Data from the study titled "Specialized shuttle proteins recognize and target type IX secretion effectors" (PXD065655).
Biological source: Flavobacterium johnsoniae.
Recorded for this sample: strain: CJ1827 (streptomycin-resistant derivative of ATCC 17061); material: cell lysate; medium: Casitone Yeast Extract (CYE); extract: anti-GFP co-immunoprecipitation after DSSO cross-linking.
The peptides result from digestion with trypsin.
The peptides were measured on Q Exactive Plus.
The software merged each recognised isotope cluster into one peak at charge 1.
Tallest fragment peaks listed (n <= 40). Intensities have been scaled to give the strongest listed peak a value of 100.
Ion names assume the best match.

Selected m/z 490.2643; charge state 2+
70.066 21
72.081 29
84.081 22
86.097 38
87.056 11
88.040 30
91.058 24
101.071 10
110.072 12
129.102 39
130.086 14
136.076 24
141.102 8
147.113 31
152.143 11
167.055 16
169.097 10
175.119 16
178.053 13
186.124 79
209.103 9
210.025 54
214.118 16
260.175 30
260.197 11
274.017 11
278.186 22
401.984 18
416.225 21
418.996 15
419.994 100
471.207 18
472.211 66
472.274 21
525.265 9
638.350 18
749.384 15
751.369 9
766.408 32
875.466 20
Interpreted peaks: 72.081 imm(V), 84.081 imm(K-NH3), 86.097 imm(L/I), 87.056 a1, 101.071 imm(Q), 129.102 y1-H2O, 130.086 y1-NH3, 136.076 imm(Y), 147.113 y1, 186.124 a2, 214.118 b2, 525.265 y4, 638.350 y5, 749.384 y6-NH3, 766.408 y6
Matches:
1. NVQINYTK: 0.99
Elemental formula: C43H70N12O14; Calculated mass: 978.5134 Da; Intensity explained: 40%; Bonds covered: 4 of 7; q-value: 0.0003; Measured neutral mass: 978.514 Da; Residues whose order the peaks leave open: N1-V2, N5-T7